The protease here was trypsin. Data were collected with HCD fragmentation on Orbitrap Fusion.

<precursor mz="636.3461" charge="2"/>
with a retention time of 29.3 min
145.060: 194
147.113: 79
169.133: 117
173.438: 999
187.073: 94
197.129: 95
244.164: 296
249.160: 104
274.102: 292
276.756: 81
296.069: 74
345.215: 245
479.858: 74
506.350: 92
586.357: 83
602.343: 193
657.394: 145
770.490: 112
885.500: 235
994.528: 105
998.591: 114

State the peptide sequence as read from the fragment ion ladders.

The precursor ion at m/z 636.3461 carries charge 2+, so its neutral mass is 1270.678 Da.

y fragments, read from the C-terminus, starting with one water and one proton (19.018):
y1 147.113: +128.095 = K
y2 244.164: +97.051 = P
y3 345.215: +101.051 = T
y5 586.357: +241.142 = possibly L/I + Q
y6 657.394: +71.037 = A
y7 770.490: +113.096 = L/I
y8 885.500: +115.010 = D
y9 998.591: +113.091 = L/I
Intact peptide (MH+) less the final y ion: 273.09 = possibly S + W

b ladder as read from the N-terminus, with a proton (1.007) as the base:
b2 145.060: +144.053 = possibly G + S
b3 274.102: +129.042 = E

From these steps alone: {144.053}ELDLA{241.142}TPK. Read L as L or I.

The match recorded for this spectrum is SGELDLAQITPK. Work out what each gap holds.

SG accounts for the 144.053 gap (calc. 144.053).
QI accounts for the 241.142 gap (calc. 241.143).
Its calculated mass is 1270.677 Da, and the precursor gives 1270.678.

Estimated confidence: almost certain, 99%
Ion assignments: 145.060 b2; 147.113 y1; 187.073 int GE; 244.164 y2; 274.102 b3; 345.215 y3; 586.357 y5; 657.394 y6; 770.490 y7; 885.500 y8; 998.591 y9